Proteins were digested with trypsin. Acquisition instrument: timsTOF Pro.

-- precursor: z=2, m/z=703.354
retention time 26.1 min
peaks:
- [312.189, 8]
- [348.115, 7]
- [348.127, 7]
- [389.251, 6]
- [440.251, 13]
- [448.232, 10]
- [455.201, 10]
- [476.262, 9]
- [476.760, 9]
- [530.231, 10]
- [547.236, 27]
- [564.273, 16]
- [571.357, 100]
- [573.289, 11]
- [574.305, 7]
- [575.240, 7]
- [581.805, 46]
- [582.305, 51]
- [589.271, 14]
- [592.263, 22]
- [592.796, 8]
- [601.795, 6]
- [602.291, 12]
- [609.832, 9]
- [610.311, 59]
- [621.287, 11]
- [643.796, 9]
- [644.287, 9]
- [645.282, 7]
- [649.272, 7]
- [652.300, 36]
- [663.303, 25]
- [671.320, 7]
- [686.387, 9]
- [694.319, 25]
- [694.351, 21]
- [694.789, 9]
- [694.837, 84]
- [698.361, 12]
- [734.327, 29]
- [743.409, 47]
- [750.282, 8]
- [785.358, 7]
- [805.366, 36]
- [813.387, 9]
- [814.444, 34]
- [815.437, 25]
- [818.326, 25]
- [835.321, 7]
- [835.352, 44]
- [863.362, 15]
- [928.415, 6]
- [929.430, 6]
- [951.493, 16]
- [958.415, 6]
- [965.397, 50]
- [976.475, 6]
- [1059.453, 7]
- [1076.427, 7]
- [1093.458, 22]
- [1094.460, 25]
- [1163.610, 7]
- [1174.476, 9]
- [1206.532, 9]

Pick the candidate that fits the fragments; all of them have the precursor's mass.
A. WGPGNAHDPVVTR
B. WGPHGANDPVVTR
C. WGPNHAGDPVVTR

(C)

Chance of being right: 99%
Ion assignments:
455.201 → b4
476.262 → y9^2+
476.760 → y9^2+ isotope
564.273 → a5
571.357 → y5
573.289 → y11-NH3^2+
575.240 → b5-NH3
581.805 → y11^2+
582.305 → y11^2+ isotope
592.263 → b5
601.795 → y12-NH3^2+
610.311 → y12^2+
663.303 → b6
686.387 → y6
694.351 → precursor-H2O^2+
694.837 → precursor-NH3^2+
743.409 → y7
814.444 → y8
818.326 → b8-NH3
835.352 → b8
951.493 → y9